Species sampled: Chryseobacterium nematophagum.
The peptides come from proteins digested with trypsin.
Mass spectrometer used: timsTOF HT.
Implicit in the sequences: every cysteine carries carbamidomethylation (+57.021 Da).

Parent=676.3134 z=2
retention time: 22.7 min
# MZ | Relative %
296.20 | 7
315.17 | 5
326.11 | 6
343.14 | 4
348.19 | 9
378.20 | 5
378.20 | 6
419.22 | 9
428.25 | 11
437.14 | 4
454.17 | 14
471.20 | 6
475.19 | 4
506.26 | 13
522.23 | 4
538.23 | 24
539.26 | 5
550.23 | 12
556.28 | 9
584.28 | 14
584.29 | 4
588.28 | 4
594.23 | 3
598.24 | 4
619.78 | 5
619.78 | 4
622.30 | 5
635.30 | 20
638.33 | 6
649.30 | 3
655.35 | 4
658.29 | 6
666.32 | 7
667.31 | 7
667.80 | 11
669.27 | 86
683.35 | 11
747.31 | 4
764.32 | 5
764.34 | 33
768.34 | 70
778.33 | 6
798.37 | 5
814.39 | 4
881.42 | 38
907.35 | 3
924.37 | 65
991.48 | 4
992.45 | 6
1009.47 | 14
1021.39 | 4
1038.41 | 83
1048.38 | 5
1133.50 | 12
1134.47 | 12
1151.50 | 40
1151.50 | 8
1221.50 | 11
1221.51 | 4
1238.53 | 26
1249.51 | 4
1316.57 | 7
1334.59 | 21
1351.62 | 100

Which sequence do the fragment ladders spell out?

Given a precursor m/z of 676.3134 and a charge of 2+, the neutral mass equals 1350.612 Da.

The y-ion series, read from the C-terminus, with a start of 19.018 (water plus a proton):
y ion 348.19: +329.17 = a stretch that the mass alone does not identify
y ion 419.22: +71.03 = A
y ion 506.26: +87.04 = S
y ion 635.30: +129.04 = E
y ion 764.34: +129.04 = E
y ion 924.37: +160.03 = C(+57.02)
y ion 1038.41: +114.04 = N
y ion 1151.50: +113.09 = L/I
y ion 1238.53: +87.03 = S
From the final y ion to the full peptide (MH+): 113.09 = L/I

The b ions, taken from the N-terminus, build up from a proton (1.007):
b ion 428.25: +427.24 = a stretch that the mass alone does not identify
b ion 588.28: +160.03 = C(+57.02)

The steps fix LSLNCEESA[329.17], where a mass stands for residues that they leave open. L is written for L/I.

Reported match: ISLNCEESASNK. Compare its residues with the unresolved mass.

The gap of 329.17 is SNK, calculated 329.170.
The peptide's calculated mass is 1350.609 Da.

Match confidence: almost certain, 99%
Assigned peaks:
296.20 b3-18
315.17 int SLN
348.19 y3
419.22 y4
428.25 b4
454.17 y8-17^2+
475.19 int SLNC
506.26 y5
588.28 b5
619.78 y11^2+
635.30 y6
667.31 p-18^2+
667.80 p-17^2+
747.31 y7-17
764.34 y7
907.35 y8-17
924.37 y8
1021.39 y9-17
1038.41 y9
1133.50 y10-18
1134.47 y10-17
1151.50 y10
1221.51 y11-17
1238.53 y11
1351.62 p